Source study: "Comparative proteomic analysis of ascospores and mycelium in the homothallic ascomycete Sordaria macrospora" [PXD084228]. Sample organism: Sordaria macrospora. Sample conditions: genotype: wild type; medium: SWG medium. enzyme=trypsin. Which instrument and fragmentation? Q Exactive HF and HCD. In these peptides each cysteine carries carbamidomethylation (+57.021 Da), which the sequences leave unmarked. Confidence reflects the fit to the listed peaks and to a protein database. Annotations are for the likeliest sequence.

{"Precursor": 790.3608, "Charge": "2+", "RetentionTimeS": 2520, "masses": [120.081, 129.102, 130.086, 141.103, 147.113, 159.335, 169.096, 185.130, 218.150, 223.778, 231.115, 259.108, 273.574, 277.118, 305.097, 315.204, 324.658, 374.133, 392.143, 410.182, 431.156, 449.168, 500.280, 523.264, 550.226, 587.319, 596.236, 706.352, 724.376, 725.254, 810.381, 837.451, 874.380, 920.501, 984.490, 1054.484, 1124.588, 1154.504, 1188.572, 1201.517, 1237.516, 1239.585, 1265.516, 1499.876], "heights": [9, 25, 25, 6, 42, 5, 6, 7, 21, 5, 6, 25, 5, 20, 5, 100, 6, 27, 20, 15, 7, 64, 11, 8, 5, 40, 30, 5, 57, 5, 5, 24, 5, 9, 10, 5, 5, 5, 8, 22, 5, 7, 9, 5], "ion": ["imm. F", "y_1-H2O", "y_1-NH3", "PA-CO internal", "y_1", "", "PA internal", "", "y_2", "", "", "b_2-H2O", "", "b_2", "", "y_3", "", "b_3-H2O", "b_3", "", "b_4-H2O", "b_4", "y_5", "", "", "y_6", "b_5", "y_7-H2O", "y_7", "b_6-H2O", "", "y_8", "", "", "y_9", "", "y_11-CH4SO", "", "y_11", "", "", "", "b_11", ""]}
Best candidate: (fo)-FTDGFM(ox)IHSGQPAK
Match probability: 90%
Alternatives: n/a
Molecular formula: C70H102N18O22S | Share of listed intensity explained: 82% | Cleavages seen: 11 of 13 | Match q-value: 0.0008 | Protein match: 40S ribosomal protein S3 (SMACR_01921, A0A8S8ZF38) | Position in protein: 155-168 | Taxon: Sordaria macrospora | Neutral mass: 1578.707 Da